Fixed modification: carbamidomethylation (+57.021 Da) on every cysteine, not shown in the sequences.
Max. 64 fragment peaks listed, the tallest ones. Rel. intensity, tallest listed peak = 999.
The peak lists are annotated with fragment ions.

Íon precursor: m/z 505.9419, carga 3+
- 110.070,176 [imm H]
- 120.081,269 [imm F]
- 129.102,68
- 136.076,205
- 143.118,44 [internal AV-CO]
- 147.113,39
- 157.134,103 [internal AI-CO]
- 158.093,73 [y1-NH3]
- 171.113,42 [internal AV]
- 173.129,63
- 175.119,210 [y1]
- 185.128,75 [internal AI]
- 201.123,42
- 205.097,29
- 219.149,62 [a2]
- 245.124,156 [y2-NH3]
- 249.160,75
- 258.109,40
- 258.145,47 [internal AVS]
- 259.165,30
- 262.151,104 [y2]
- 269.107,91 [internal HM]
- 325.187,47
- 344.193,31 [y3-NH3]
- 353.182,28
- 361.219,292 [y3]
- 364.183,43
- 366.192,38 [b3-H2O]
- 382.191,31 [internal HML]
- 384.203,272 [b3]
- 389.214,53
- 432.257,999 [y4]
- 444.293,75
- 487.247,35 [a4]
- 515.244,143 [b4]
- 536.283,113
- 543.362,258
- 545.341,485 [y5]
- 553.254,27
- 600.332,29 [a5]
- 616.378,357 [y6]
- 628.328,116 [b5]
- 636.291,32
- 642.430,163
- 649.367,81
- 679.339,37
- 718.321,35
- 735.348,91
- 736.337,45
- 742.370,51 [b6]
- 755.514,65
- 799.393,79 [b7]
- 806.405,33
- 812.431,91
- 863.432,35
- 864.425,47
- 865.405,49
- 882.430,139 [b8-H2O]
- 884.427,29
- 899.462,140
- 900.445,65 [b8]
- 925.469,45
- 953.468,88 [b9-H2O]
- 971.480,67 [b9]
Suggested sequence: FVHMLNGTAIAVSR 99%
Modified residues: none; Molecular formula: C67H110N20O18S; Theoretical neutral mass: 1514.8028 Da; Backbone bonds with an ion: 11 of 13; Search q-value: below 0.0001; Protein match: Serine--tRNA ligase (serS, A0A0B7GRK3); Measured neutral mass: 1514.804 Da; Residues the ladder does not order: F1-H3
Looks chimeric with: ISYLFNQK, 2+, precursor 506.78. Ions: y1 147.113, b2 201.123, y3 389.214, y4 536.283, y5 649.367, y6 812.431, y7 899.462

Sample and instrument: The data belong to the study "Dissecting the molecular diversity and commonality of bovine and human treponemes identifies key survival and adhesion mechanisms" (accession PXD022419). Experimental condition: organism: Treponema phagedenis; material: cell pellet. The proteins had been digested by trypsin. MS used: Q Exactive.